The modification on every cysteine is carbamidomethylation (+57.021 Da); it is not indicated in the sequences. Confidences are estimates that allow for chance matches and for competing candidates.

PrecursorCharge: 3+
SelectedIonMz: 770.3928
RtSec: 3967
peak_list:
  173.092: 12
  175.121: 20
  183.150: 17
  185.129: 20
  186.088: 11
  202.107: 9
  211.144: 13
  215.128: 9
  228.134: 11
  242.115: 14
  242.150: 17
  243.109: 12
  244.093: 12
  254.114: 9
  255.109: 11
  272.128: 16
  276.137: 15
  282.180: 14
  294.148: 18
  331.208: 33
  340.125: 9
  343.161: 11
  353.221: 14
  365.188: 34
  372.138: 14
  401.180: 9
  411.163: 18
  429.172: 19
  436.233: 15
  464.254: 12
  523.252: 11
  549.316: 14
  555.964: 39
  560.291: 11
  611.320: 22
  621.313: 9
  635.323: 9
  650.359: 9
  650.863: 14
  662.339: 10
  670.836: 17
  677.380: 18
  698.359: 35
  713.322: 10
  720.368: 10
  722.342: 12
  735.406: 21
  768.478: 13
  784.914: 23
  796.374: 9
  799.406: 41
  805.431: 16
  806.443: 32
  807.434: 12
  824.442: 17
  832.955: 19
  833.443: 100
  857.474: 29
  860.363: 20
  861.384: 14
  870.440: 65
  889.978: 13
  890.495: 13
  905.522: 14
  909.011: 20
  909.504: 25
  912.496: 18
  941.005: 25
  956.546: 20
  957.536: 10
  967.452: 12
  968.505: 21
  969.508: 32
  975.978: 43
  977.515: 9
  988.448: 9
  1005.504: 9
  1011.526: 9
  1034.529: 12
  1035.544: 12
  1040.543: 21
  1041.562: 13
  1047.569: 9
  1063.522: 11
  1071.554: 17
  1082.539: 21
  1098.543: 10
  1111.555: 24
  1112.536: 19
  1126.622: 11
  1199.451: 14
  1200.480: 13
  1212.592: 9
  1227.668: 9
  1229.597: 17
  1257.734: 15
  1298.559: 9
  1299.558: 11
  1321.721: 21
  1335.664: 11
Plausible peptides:
#1 AGGGGEGGGLM(ox)KPLAAVATSFVAM(ox)K: 0.99
Calculated monoisotopic mass: 2308.1555 Da
Precursor mass error: +0.4 ppm
Intensity explained: 37%
Bond coverage: 16 of 24
Protein match: EF-hand domain-containing protein (Esi_0060_0090, D8LQT7)
Location: 78-102
Order not shown by the fragments: A1-G3, G5-E6, G8-L10, P13-A15, M24-K25
Fragment assignments: {"y2": 294.148, "y3": 365.188, "y4": 464.254, "y5": 611.320, "y6": 698.359, "y7": 799.406, "y8": 870.440, "y9": 969.508, "y10": 1040.543, "y13": 1321.721, "y18²⁺": 912.496, "y19²⁺": 941.005, "b3": 186.088, "b4": 243.109, "b6": 429.172, "b10": 713.322, "b11": 860.363, "b12": 988.448, "b15²⁺": 635.323, "b16²⁺": 670.836, "b17²⁺": 720.368, "y2-H2O": 276.137, "y7-CH4SO": 735.406, "y8-CH4SO": 806.443, "y23-NH3²⁺": 1082.539, "b6-H2O": 411.163, "a6": 401.180, "int GGL": 228.134, "int AAV": 242.150, "int GGE": 244.093, "int PLA": 282.180, "int PLAA": 353.221}

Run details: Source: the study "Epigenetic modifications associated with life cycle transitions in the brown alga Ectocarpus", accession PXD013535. organism=Ectocarpus siliculosus. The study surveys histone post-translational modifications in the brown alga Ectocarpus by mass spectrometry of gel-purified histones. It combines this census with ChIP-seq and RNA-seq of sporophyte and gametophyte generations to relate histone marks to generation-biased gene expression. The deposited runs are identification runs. Conditions of this sample: strain: Ec32; material: histones from isolated nuclei; extract: acid-extracted histones, SDS-PAGE gel band, protease digest. Proteins were proteolysed with trypsin. These are HCD spectra acquired on Q Exactive HF-X.